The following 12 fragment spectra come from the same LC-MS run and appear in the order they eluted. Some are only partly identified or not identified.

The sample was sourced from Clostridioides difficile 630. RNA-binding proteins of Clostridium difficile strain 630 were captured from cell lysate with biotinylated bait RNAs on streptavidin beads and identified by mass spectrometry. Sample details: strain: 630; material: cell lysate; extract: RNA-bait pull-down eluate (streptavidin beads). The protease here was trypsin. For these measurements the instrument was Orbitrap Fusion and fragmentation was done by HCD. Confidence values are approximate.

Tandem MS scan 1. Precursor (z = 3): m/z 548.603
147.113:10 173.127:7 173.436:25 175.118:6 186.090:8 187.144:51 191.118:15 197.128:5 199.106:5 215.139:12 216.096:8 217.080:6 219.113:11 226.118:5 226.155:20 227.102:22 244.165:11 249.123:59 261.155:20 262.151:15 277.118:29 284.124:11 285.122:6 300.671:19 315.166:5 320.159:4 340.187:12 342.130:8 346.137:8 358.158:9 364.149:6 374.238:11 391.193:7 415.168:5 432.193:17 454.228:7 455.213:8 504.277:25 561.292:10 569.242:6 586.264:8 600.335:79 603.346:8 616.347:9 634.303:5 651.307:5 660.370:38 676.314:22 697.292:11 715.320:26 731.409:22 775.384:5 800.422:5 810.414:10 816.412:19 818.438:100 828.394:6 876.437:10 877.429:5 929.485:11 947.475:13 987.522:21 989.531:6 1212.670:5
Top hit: [Acetyl]-KM[Oxidation]NPGELTDPEINK (very likely)
Chemical formula: C69H114N18O26S
Precursor neutral mass: 1642.787 Da
Annotated peaks: 147.113 -> y1, 261.155 -> y2, 374.238 -> y3, 600.335 -> y5, 300.671 -> y5^2, 816.412 -> y7, 929.485 -> y8, 432.193 -> b3, 586.264 -> b5, 358.158 -> b6^2, 828.394 -> b7, 415.168 -> b3-NH3, 569.242 -> b5-NH3, 285.122 -> b5-NH3^2, 651.307 -> b6-CH4SO, 697.292 -> b6-H2O, 284.124 -> int(PGE), 340.187 -> int(PEI), 342.130 -> int(DPE), 454.228 -> int(PEIN), 455.213 -> int(DPEI)

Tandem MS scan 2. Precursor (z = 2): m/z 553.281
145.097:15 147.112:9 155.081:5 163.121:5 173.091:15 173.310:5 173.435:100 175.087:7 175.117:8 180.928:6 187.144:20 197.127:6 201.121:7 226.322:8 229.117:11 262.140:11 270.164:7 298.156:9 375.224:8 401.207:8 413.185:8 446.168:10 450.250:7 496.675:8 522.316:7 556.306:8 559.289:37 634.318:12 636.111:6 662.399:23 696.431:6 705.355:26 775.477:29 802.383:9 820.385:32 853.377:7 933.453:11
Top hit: ATIDAGW[Oxidation]LDK (likely)
Precursor neutral mass: 1104.547 Da
Annotated peaks: 147.112 -> y1, 262.140 -> y2, 375.224 -> y3, 634.318 -> y5, 705.355 -> y6, 820.385 -> y7, 933.453 -> y8, 173.091 -> b2, 401.207 -> b4, 559.289 -> y4-H2O, 802.383 -> y7-H2O, 155.081 -> b2-H2O, 145.097 -> a2, 446.168 -> int(DAGW[Oxidation])

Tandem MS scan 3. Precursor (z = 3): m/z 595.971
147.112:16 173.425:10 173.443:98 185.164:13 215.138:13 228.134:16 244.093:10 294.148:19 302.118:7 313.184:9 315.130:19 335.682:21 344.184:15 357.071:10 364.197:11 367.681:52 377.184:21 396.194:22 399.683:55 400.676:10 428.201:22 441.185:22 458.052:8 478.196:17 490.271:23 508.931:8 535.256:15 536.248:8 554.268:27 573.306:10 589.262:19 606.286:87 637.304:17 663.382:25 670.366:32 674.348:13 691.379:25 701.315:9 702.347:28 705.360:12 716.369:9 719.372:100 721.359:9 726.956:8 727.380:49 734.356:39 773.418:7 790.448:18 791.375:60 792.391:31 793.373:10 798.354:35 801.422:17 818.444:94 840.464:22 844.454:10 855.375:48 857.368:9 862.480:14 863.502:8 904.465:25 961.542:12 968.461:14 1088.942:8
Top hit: KYDQAIVIGPM[Oxidation]IMM[Dioxidation]K (toss-up) / KYDQAIVIGPM[Oxidation]IM[Dioxidation]MK (long shot)
Precursor neutral mass: 1784.891 Da
Annotated peaks for the leading candidate: 147.112 -> y1, 441.185 -> y3, 554.268 -> y4, 701.315 -> y5, 798.354 -> y6, 399.683 -> y6^2, 855.375 -> y7, 968.461 -> y8, 535.256 -> b4, 606.286 -> b5, 719.372 -> b6, 818.444 -> b7, 637.304 -> y5-CH4SO, 734.356 -> y6-CH4SO, 367.681 -> y6-CH4SO^2, 791.375 -> y7-CH4SO, 904.465 -> y8-CH4SO, 589.262 -> b5-NH3, 702.347 -> b6-NH3, 801.422 -> b7-NH3, 691.379 -> a6, 790.448 -> a7, 302.118 -> int(GPM[Oxidation]), 315.130 -> int(DQA), 478.196 -> int(YDQA)

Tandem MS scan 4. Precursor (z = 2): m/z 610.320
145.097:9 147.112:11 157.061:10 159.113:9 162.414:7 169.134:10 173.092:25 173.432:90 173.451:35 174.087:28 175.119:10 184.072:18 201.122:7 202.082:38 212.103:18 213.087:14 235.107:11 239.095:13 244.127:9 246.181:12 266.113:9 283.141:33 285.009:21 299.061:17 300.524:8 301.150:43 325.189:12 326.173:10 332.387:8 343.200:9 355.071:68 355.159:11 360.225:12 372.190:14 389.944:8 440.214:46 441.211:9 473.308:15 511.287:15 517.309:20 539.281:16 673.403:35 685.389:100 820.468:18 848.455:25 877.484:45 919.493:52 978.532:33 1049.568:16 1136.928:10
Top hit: NSVAYPN[Deamidated]LNVK (near certain)
Chemical formula: C54H86N14O18
Precursor neutral mass: 1218.625 Da
Annotated peaks: 147.112 -> y1, 246.181 -> y2, 360.225 -> y3, 473.308 -> y4, 685.389 -> y6, 343.200 -> y6^2, 848.455 -> y7, 919.493 -> y8, 202.082 -> b2, 301.150 -> b3, 372.190 -> b4, 184.072 -> b2-H2O, 283.141 -> b3-H2O, 355.159 -> b4-NH3, 174.087 -> a2, 326.173 -> int(PN[Deamidated]L), 440.214 -> int(PN[Deamidated]LN), 539.281 -> int(PN[Deamidated]LNV)

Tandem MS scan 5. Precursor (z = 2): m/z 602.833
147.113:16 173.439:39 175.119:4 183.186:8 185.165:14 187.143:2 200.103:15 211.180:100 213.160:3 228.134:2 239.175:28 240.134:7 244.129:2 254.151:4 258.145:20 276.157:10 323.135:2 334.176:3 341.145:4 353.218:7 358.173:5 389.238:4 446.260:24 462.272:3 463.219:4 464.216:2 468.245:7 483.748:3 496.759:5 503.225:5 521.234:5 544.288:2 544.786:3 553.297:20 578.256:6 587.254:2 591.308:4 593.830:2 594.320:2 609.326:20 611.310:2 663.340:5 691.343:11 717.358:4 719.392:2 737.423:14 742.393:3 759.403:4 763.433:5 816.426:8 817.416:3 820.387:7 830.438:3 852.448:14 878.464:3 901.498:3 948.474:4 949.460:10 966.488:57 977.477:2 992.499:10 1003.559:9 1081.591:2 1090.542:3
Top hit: [Delta:H(2)C(2)]-VLNDKYGIEK (long shot)
Precursor neutral mass: 1203.651 Da
Annotated peaks: 147.113 -> y1, 276.157 -> y2, 389.238 -> y3, 446.260 -> y4, 609.326 -> y5, 737.423 -> y6, 852.448 -> y7, 966.488 -> y8, 483.748 -> y8^2, 239.175 -> b2, 353.218 -> b3, 468.245 -> b4, 759.403 -> b6, 816.426 -> b7, 258.145 -> y2-H2O, 591.308 -> y5-H2O, 948.474 -> y8-H2O, 949.460 -> y8-NH3, 211.180 -> a2, 593.830 -> prec-H2O^2, 594.320 -> prec-NH3^2, 228.134 -> int(LN), 244.129 -> int(DK), 334.176 -> int(YGI), 358.173 -> int(NDK), 462.272 -> int(KYGI), 463.219 -> int(YGIE), 464.216 -> int(DKYG), 521.234 -> int(NDKY)

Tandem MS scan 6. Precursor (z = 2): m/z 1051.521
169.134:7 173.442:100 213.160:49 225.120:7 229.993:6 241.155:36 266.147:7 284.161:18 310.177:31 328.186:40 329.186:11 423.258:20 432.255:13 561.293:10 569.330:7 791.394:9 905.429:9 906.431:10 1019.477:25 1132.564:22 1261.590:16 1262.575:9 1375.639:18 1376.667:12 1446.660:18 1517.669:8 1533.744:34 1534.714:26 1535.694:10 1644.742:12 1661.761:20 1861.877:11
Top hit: [Delta:H(2)C(2)]-TLSLQSANEINNTEEREK (very likely)
Precursor neutral mass: 2101.027 Da
Annotated peaks: 432.255 -> y3, 561.293 -> y4, 791.394 -> y6, 905.429 -> y7, 1019.477 -> y8, 1132.564 -> y9, 1261.590 -> y10, 1375.639 -> y11, 1446.660 -> y12, 1533.744 -> y13, 1661.761 -> y14, 1861.877 -> y16, 241.155 -> b2, 328.186 -> b3, 569.330 -> b5, 1644.742 -> y14-NH3, 310.177 -> b3-H2O, 423.258 -> b4-H2O, 213.160 -> a2, 906.431 -> y7 isotope

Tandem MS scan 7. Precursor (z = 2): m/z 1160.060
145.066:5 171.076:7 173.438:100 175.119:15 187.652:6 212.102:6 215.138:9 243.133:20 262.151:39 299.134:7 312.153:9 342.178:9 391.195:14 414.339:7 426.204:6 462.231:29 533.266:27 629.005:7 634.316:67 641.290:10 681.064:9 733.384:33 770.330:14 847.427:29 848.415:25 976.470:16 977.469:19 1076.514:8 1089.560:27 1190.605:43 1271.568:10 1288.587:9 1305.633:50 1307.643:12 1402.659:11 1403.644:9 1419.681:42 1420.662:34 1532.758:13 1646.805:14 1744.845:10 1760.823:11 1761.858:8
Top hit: LESTQNNLNN[Deamidated]TLENVTAAESR (toss-up) / LESTQNNLNN[Deamidated]TIENVTAAESR (toss-up)
Precursor neutral mass: 2318.105 Da
Annotated peaks for the leading candidate: 175.119 -> y1, 262.151 -> y2, 391.195 -> y3, 462.231 -> y4, 533.266 -> y5, 634.316 -> y6, 733.384 -> y7, 847.427 -> y8, 976.470 -> y9, 1089.560 -> y10, 1190.605 -> y11, 1305.633 -> y12, 1419.681 -> y13, 1532.758 -> y14, 1646.805 -> y15, 1760.823 -> y16, 243.133 -> b2, 1288.587 -> y12-NH3, 1402.659 -> y13-NH3, 312.153 -> b3-H2O, 770.330 -> b7-NH3, 215.138 -> a2, 342.178 -> int(NNL), 977.469 -> y9 isotope

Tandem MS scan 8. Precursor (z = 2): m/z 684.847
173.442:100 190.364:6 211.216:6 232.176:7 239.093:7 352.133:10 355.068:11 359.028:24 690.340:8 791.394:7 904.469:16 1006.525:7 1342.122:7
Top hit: GFM[Oxidation]ILTN[Deamidated]NNSIK (long shot) / GFM[Oxidation]ILTNNN[Deamidated]SIK (long shot) / GFM[Oxidation]ILTNN[Deamidated]NSIK (long shot)
Precursor neutral mass: 1367.679 Da
Annotated peaks for the leading candidate: 690.340 -> y6, 791.394 -> y7, 904.469 -> y8, 352.133 -> b3

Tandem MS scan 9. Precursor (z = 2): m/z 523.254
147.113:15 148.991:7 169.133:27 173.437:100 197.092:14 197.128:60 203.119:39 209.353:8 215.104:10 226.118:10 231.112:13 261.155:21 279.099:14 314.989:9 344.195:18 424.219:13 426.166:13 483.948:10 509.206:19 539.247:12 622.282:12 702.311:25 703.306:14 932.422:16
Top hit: [Delta:H(2)C(2)]-IGFYDYNK (very likely)
Precursor neutral mass: 1044.493 Da
Annotated peaks: 147.113 -> y1, 261.155 -> y2, 424.219 -> y3, 539.247 -> y4, 702.311 -> y5, 197.128 -> b2, 344.195 -> b3, 622.282 -> b5, 169.133 -> a2, 279.099 -> int(YD), 426.166 -> int(FYD)

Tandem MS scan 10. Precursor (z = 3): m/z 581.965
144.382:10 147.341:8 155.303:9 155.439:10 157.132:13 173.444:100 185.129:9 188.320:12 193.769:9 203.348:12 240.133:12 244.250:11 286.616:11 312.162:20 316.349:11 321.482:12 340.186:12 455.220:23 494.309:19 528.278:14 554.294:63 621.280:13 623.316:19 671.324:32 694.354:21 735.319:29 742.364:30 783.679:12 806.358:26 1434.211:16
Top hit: [Delta:H(2)C(2)]-VNTNVSALIANNQM[Oxidation]GR (toss-up)
Precursor neutral mass: 1742.873 Da
Annotated peaks: 621.280 -> y5, 735.319 -> y6, 806.358 -> y7, 240.133 -> b2, 455.220 -> b4, 554.294 -> b5, 671.324 -> y6-CH4SO, 623.316 -> b6-H2O, 694.354 -> b7-H2O

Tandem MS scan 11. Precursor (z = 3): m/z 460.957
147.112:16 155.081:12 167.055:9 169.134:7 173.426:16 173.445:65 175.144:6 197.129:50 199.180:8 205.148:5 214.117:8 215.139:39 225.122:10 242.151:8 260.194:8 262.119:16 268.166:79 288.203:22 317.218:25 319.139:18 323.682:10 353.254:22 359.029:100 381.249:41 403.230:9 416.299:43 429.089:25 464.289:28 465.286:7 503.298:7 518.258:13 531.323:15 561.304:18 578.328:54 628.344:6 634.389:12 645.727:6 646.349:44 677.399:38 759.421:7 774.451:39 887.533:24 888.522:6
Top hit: [Delta:H(2)C(2)]-IGALLIKDDLRK (very likely)
Precursor neutral mass: 1379.849 Da
Annotated peaks: 147.112 -> y1, 416.299 -> y3, 531.323 -> y4, 646.349 -> y5, 323.682 -> y5^2, 774.451 -> y6, 887.533 -> y7, 197.129 -> b2, 268.166 -> b3, 381.249 -> b4, 628.344 -> y5-H2O, 169.134 -> a2, 353.254 -> a4, 242.151 -> int(GAL)

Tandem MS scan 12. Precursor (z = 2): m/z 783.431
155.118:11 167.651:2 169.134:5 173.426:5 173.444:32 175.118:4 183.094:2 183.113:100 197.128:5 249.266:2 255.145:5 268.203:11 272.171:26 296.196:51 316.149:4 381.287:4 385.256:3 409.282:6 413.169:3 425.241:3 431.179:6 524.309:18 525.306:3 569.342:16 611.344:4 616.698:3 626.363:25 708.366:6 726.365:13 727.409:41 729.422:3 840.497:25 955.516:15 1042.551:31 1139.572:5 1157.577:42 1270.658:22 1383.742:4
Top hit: [Delta:H(2)C(2)]-VGILDSDITGPSIPR (very likely)
Precursor neutral mass: 1564.847 Da
Annotated peaks: 175.118 -> y1, 272.171 -> y2, 385.256 -> y3, 569.342 -> y5, 626.363 -> y6, 727.409 -> y7, 840.497 -> y8, 955.516 -> y9, 1042.551 -> y10, 1157.577 -> y11, 1270.658 -> y12, 1383.742 -> y13, 183.113 -> b2, 296.196 -> b3, 409.282 -> b4, 524.309 -> b5, 611.344 -> b6, 726.365 -> b7, 255.145 -> y2-NH3, 1139.572 -> y11-H2O, 155.118 -> a2, 268.203 -> a3, 381.287 -> a4, 316.149 -> int(LDS), 431.179 -> int(LDSD)